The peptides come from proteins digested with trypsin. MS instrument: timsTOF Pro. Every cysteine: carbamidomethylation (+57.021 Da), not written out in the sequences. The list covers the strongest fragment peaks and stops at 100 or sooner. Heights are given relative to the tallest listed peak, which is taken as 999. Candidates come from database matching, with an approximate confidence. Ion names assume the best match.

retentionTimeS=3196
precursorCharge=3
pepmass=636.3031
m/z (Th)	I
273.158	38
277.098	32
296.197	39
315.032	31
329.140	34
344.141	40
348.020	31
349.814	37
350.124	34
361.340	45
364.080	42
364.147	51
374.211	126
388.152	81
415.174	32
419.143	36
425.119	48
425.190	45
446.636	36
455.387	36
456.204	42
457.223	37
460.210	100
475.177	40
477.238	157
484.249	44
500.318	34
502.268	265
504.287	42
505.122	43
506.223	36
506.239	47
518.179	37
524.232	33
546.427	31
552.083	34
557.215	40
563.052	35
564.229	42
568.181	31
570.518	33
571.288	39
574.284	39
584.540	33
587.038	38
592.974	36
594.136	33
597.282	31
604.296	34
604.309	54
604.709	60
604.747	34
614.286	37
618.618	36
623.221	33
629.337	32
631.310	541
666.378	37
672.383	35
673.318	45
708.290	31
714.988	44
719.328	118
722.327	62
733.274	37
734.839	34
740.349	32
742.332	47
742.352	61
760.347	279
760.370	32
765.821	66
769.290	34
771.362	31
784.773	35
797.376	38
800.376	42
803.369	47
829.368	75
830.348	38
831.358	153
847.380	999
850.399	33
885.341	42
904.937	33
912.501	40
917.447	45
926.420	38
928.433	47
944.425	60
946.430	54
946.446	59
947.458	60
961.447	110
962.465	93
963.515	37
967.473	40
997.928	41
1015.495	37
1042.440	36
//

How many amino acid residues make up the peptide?
It contains 17 residues.

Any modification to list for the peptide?
No, nothing to report.

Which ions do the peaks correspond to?
374.211 = y3 +AQR; 502.268 = y4 +Q; 631.310 = y5 +E; 760.347 = y6 +E; 847.380 = y7 +S; 946.446 = y8 +V; 604.309 = b6; 719.328 = b7 +D; 961.447 = b9 +EL; 614.286 = y5-NH3; 742.332 = y6-H2O; 829.368 = y7-H2O; 830.348 = y7-NH3; 928.433 = y8-H2O; 388.152 = b4-H2O; 944.425 = b9-NH3; 329.140 = internal-EQA; 344.141 = internal-VDE; 457.223 = internal-VDEL; 947.458 = y8 isotope

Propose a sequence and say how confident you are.
1. FGSNVVDELVSEEQAQR (99%)

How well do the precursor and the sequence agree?
The calculated m/z equals 636.3096; accordingly, the error equals -10.1 ppm.

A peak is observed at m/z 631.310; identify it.
Peak m/z 631.310 -> y5: the last 5 residues (EQAQR), charge 1+.